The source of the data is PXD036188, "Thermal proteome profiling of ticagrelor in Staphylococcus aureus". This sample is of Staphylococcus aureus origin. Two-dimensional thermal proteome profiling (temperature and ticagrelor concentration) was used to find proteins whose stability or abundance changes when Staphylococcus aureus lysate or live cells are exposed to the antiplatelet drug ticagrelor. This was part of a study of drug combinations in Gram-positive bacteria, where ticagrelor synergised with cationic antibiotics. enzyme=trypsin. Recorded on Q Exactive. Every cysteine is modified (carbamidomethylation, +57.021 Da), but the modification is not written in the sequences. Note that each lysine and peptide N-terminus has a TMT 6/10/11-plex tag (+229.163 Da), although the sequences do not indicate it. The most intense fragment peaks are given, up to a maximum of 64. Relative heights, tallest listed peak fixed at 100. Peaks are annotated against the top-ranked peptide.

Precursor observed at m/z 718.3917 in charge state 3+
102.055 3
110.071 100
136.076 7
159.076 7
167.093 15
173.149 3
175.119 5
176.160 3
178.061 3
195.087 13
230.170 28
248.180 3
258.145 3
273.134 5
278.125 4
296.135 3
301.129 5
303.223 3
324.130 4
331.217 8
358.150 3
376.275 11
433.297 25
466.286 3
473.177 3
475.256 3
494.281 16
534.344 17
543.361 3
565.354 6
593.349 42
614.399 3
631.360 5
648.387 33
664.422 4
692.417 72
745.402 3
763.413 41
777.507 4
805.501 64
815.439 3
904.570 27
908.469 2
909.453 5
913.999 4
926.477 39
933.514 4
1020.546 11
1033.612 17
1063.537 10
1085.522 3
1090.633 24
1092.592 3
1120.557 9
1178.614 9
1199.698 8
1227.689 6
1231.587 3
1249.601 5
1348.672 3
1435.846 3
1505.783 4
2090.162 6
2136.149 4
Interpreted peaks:
ion	m/z
y1	376.275
y2	433.297
y3	534.344
y4	648.387
y5	763.413
y6	926.477
y7	1063.537
y8	1120.557
y9	1249.601
y10	1348.672
b1	331.217
b2	494.281
b3	593.349
b4	692.417
b5	805.501
b6	904.570
b7	1033.612
b8	1090.633
b9	1227.689
b11	1505.783
y4-NH3	631.360
y5-H2O	745.402
y6-H2O	908.469
y6-NH3	909.453
y9-H2O	1231.587
a1	303.223
a2	466.286
a3	565.354
a4	664.422
a5	777.507
a9	1199.698
internal-TG	159.076
internal-GH-CO	167.093
internal-GH	195.087
internal-HY-CO	273.134
internal-HY	301.129
internal-EGH	324.130
internal-GHY	358.150
internal-GHYD	473.177
E immonium	102.055
H immonium	110.071
Y immonium	136.076
whole tag	230.170
Best candidate: TYVVLVEGHYDNTGK, confident
Modified residues: only the fixed ones
Mass error: -1.7 ppm
Intensity explained: 89%